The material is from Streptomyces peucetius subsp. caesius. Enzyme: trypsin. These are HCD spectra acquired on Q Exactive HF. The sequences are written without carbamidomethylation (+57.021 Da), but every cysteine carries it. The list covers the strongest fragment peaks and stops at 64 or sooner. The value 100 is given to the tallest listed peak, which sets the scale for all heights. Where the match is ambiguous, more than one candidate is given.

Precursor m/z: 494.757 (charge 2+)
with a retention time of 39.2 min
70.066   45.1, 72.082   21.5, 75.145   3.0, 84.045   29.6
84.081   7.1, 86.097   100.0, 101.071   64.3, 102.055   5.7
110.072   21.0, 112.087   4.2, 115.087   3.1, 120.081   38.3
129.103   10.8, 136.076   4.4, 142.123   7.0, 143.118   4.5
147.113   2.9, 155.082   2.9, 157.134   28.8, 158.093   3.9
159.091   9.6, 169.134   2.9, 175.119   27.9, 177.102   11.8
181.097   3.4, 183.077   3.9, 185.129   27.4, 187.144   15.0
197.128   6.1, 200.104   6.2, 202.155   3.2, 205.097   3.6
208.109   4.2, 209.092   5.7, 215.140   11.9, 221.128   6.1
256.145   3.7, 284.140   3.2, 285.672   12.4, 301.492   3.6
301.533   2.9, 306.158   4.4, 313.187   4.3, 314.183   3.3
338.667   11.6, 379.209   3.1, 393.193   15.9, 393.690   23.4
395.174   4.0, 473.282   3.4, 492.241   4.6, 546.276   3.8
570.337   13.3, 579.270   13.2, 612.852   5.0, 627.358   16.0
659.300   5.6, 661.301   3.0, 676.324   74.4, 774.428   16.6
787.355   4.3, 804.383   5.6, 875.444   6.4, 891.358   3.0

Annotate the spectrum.
70.066 → imm(P)
84.045 → imm(Q-NH3)
86.097 → imm(L/I)
101.071 → imm(Q)
112.087 → imm(R-NH3)
157.134 → a2
158.093 → y1-NH3
159.091 → imm(W)
175.119 → y1
185.129 → b2
200.104 → internal-AQ
256.145 → internal-PW-CO
284.140 → internal-PW
306.158 → y2
313.187 → b3
338.667 → y5^2+
393.193 → y3
393.690 → y6-H2O^2+
579.270 → y4
659.300 → y5-NH3
676.324 → y5
787.355 → y6-NH3
804.383 → y6

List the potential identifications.
LAQPWSMR (prob. 99%)

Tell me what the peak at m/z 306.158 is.
The peak at m/z 306.158 is y2: the last 2 residues (MR), charge 1+.

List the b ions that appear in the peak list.
b2 and b3.

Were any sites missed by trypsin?
Zero.